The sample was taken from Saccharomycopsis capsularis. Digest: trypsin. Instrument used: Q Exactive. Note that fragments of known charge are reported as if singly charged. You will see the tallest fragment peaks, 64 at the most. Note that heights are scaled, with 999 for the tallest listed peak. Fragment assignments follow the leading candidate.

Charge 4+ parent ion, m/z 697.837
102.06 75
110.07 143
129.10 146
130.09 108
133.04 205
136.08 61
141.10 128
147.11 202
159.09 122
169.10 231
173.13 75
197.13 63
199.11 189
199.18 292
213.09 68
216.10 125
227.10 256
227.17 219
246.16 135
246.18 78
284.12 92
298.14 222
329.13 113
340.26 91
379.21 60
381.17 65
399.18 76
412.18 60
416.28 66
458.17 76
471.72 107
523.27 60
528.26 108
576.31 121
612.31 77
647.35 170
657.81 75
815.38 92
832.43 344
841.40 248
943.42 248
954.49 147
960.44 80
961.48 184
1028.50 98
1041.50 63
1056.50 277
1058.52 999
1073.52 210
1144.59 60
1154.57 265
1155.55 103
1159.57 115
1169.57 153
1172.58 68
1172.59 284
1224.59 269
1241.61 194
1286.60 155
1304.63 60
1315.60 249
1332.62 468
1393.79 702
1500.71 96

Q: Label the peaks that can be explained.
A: 1058.52 y10, 1332.62 b11, 832.43 y8, 1172.59 b10, 1056.50 b9-NH3, 1154.57 b10-H2O, 227.10 PE internal, 1315.60 b11-NH3, 169.10 PA internal, 298.14 PAE internal, 1073.52 b9, 133.04 imm C(cam), 147.11 y1, 199.11 TP internal, 961.48 y9, 647.35 y6, 129.10 y1-H2O, 110.07 imm H, 141.10 PA-CO internal, 159.09 imm W, 576.31 y5, 1159.57 y11, 329.13 C(+57.02)PA internal, 130.09 y1-NH3, 528.26 b9-H2O++, 471.72 b8-H2O++, 1155.55 b10-NH3, 1500.71 b13, 815.38 b14++, 284.12 PEG internal, 960.44 b8, 246.18 y2, 399.18 PAET internal, 458.17 C(+57.02)PAE internal, 102.06 imm E, 657.81 b11-H2O++, 416.28 y4, 1041.50 y10-NH3, 379.21 b3, 1144.59 a10, 1304.63 a11, 412.18 PEGQ internal

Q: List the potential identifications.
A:
1) QLHNSHWGLVC(+57.02)PAETPEGQAC(+57.02)GLVK (prob. 99%)

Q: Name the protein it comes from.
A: DNA-directed RNA polymerase subunit beta (I6ZVJ0), residues 203 to 227 (not unique: other genes encoding it, 1).